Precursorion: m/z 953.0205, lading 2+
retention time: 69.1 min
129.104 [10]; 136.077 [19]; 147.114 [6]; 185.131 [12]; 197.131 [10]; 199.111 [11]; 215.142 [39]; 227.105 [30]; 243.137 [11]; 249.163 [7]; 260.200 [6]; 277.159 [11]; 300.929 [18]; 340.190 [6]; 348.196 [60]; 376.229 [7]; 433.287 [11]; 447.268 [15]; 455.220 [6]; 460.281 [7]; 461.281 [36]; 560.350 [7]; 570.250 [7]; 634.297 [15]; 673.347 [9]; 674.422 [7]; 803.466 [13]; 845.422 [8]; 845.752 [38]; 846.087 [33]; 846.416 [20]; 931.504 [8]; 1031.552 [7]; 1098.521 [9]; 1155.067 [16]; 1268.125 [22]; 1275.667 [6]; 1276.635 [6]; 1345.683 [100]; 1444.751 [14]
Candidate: AIYIVPWMALLGSNSNR [0.90]
Formula: C87H137N23O23S
Calculated monoisotopic mass: 1903.9978 Da
Share of listed intensity explained: 47%
Neutral mass: 1904.026 Da
Order not shown by the fragments: A1-I2, P6-M8, A9-L11, G12-R17
Labelled peaks:
129.104 [10] <?>; 136.077 [19] <Imm-Y>; 147.114 [6] <?>; 185.131 [12] <b2+>; 197.131 [10] <internal VP>; 199.111 [11] <?>; 215.142 [39] <?>; 227.105 [30] <?>; 243.137 [11] <?>; 249.163 [7] <internal IY-CO>; 260.200 [6] <?>; 277.159 [11] <internal IY>; 300.929 [18] <?>; 340.190 [6] <?>; 348.196 [60] <b3+>; 376.229 [7] <internal YIV>; 433.287 [11] <a4+>; 447.268 [15] <?>; 455.220 [6] <?>; 460.281 [7] <?>; 461.281 [36] <b4+>; 560.350 [7] <b5+>; 570.250 [7] <?>; 634.297 [15] <y6+>; 673.347 [9] <y12++>; 674.422 [7] <?>; 803.466 [13] <?>; 845.422 [8] <?>; 845.752 [38] <?>; 846.087 [33] <?>; 846.416 [20] <?>; 931.504 [8] <y9+>; 1031.552 [7] <?>; 1098.521 [9] <?>; 1155.067 [16] <?>; 1268.125 [22] <?>; 1275.667 [6] <?>; 1276.635 [6] <?>; 1345.683 [100] <y12+>; 1444.751 [14] <y13+>

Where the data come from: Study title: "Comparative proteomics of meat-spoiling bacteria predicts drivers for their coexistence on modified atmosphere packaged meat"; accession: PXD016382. Sample conditions: material: bacterial cells; medium: meat simulation medium; time: exponential growth phase. Cleavage enzyme: trypsin. Tandem mass spectra were obtained on Q Exactive HF-X by means of HCD fragmentation.